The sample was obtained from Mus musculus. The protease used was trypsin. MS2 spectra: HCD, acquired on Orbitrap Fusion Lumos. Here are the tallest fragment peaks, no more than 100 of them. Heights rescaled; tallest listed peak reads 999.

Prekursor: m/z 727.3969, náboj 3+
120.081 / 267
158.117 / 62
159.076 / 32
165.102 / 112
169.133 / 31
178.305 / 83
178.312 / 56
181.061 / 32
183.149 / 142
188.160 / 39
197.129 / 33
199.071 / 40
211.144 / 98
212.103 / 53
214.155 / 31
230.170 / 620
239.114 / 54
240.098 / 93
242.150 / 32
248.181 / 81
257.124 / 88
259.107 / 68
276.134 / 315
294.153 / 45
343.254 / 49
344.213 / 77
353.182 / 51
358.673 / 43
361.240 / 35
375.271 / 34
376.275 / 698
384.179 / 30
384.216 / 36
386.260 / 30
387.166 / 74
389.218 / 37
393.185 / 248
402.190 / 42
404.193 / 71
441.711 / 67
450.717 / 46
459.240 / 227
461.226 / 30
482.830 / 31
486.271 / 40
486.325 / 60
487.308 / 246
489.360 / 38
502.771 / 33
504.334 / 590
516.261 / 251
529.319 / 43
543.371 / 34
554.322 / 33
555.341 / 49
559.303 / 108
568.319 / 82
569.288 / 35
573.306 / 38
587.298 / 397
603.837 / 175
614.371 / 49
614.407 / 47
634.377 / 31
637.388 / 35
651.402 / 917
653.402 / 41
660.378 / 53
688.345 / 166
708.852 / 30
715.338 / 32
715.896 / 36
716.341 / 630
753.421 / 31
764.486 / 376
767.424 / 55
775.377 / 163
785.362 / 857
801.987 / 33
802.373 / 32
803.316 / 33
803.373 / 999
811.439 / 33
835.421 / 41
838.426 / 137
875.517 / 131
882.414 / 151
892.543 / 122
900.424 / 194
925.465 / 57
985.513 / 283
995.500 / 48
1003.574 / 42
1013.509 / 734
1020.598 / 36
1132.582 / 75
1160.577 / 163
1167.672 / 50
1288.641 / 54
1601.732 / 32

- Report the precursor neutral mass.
  It is 2179.169 Da, since (m/z − 1.00728) × 3 gives that value.

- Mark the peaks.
  - 120.081: immonium F
- 183.149: PI-CO internal
- 211.144: PI internal
- 214.155: QL-CO internal
- 230.170: intact tag
- 242.150: QL internal
- 257.124: QQ internal
- 276.134: FQ internal
- 344.213: b_1
- 376.275: y_1
- 389.218: IFQ internal
- 404.193: FQQ internal
- 459.240: b_2
- 486.271: PIFQ internal
- 486.325: y_2-H2O
- 487.308: y_2-NH3
- 504.334: y_2
- 516.261: b_3
- 559.303: a_4
- 569.288: b_4-H2O
- 587.298: b_4
- 634.377: y_3-NH3
- 651.402: y_3
- 688.345: a_5
- 716.341: b_5
- 764.486: y_4
- 775.377: a_6
- 785.362: b_6-H2O
- 803.373: b_6
- 875.517: y_5-NH3
- 882.414: b_7-H2O
- 892.543: y_5
- 900.424: b_7
- 985.513: a_8
- 995.500: b_8-H2O
- 1003.574: y_6-NH3
- 1013.509: b_8
- 1020.598: y_6
- 1132.582: a_9
- 1160.577: b_9
- 1167.672: y_7
- 1288.641: b_10

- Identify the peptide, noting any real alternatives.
  1) (tmt)-NDGAESPIFQQLFQK(tmt) (firm, 99%)

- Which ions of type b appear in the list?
  b1, b2, b3, b4, b5, b6, b7, b8, b9 and b10.